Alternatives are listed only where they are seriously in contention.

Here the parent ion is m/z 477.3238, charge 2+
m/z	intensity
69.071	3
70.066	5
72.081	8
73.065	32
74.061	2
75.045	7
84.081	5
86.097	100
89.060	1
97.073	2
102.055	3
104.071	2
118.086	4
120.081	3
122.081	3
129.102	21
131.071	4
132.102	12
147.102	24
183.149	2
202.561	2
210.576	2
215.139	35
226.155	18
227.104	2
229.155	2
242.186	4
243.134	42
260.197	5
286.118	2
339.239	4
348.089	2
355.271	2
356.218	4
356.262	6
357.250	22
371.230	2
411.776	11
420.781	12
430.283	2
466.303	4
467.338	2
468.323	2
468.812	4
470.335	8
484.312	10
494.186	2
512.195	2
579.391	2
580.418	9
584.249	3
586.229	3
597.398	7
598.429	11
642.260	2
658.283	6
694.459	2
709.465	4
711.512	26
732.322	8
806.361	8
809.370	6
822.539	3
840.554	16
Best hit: IEIKLPKL
Confidence in the match: 0.99
Lower-ranked matches: nothing close
PTMs: none | Theoretical neutral mass: 952.6321 Da | Error: +1.0 ppm | From protein: DNA (cytosine-5)-methyltransferase 1 (DNMT1, P26358) | Residues: 1132-1139 | Protein's organism: Homo sapiens | Observed mass: 952.633 Da
Annotated peaks:
69.071	3	n/a
70.066	5	immonium P
72.081	8	n/a
73.065	32	n/a
74.061	2	n/a
75.045	7	n/a
84.081	5	immonium K-NH3
86.097	100	immonium L/I
89.060	1	n/a
97.073	2	n/a
102.055	3	immonium E
104.071	2	n/a
118.086	4	n/a
120.081	3	n/a
122.081	3	n/a
129.102	21	n/a
131.071	4	n/a
132.102	12	y1
147.102	24	n/a
183.149	2	n/a
202.561	2	n/a
210.576	2	n/a
215.139	35	a2
226.155	18	int(PK)
227.104	2	n/a
229.155	2	n/a
242.186	4	y2-H2O
243.134	42	b2
260.197	5	y2
286.118	2	n/a
339.239	4	y3-H2O
348.089	2	n/a
355.271	2	int(IKL)
356.218	4	b3
356.262	6	y6(2+)
357.250	22	y3
371.230	2	int(EIK)
411.776	11	b7(2+)
420.781	12	y7(2+)
430.283	2	n/a
466.303	4	b4-H2O
467.338	2	int(KLPK)
468.323	2	prec-H2O(2+)
468.812	4	prec-NH3(2+)
470.335	8	y4
484.312	10	b4
494.186	2	n/a
512.195	2	n/a
579.391	2	b5-H2O
580.418	9	n/a
584.249	3	n/a
586.229	3	n/a
597.398	7	b5
598.429	11	y5
642.260	2	n/a
658.283	6	n/a
694.459	2	n/a
709.465	4	n/a
711.512	26	y6
732.322	8	n/a
806.361	8	n/a
809.370	6	n/a
822.539	3	b7
840.554	16	y7

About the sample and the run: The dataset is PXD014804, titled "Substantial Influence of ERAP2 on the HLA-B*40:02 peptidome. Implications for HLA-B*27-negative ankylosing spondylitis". The sample originates from Homo sapiens. The sample: strain: HMy2.C1R transfected with HLA-B*40:02; material: B lymphoblastoid cells; extract: HLA class I-bound peptides (W6/32 immunoaffinity, acid elution). The peptides went into the measurement without being digested by a protease. MS2 spectra: HCD, acquired on Q Exactive.